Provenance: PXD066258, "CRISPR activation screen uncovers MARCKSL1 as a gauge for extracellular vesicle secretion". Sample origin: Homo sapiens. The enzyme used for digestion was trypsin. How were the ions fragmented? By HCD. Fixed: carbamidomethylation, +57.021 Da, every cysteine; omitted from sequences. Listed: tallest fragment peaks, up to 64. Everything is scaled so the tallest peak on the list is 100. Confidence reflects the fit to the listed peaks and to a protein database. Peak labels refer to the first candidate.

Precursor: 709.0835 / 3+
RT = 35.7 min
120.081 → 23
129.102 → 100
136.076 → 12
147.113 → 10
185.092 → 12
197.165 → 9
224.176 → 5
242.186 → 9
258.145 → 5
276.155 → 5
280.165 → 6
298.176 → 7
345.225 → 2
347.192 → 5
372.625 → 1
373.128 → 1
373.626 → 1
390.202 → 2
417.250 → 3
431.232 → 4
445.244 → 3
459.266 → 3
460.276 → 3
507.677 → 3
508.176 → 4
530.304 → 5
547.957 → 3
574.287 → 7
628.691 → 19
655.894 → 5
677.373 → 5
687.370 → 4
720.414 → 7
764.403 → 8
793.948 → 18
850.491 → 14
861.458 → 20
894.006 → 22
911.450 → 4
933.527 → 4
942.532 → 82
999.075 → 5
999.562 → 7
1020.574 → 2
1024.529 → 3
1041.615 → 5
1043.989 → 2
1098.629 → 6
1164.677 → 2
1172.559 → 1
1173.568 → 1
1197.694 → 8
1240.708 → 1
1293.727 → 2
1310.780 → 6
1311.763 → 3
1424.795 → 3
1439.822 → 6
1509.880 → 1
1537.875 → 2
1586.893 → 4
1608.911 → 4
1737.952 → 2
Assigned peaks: 147.113 is y(1) +K; 276.155 is y(2) +E; 347.192 is y(3) +A; 460.276 is y(4) +L; 999.562 is y(9); 1098.629 is y(10) +V; 1197.694 is y(11) +V; 1310.780 is y(12) +I; 655.894 is y(12)++; 1439.822 is y(13) +E; 720.414 is y(13)++; 1586.893 is y(14) +F; 793.948 is y(14)++; 850.491 is y(15)++ +L; 894.006 is y(16)++ +S; 942.532 is y(17)++ +P; 628.691 is y(17)+++; 999.075 is y(18)++ +I; 242.186 is b(2) +KI; 129.102 is y(1)-H2O; 258.145 is y(2)-H2O; 933.527 is y(17)-H2O++; 224.176 is b(2)-H2O; 185.092 is int(PS); 280.165 is int(IPS-H2O); 298.176 is int(IPS); 390.202 is int(LFE); 445.244 is int(PSLF); 574.287 is int(PSLFE); 687.370 is int(PSLFEI); 120.081 is immonium F
Proposed peptide: KIPSLFEIVVRPTGQLAEK
Posterior probability: 99%
Modifications: none; Elemental formula: C98H165N25O27; Monoisotopic mass: 2124.2307 Da; Error: -0.9 ppm; Matched intensity: 77%; Backbone bonds with an ion: 14 of 18; Protein match: Zinc finger CCCH domain-containing protein 4 (ZC3H4, Q9UPT8); Residues: 579-597; Organism: Homo sapiens; Observed mass: 2124.229 Da; Stretches of unproven order: R11-Q15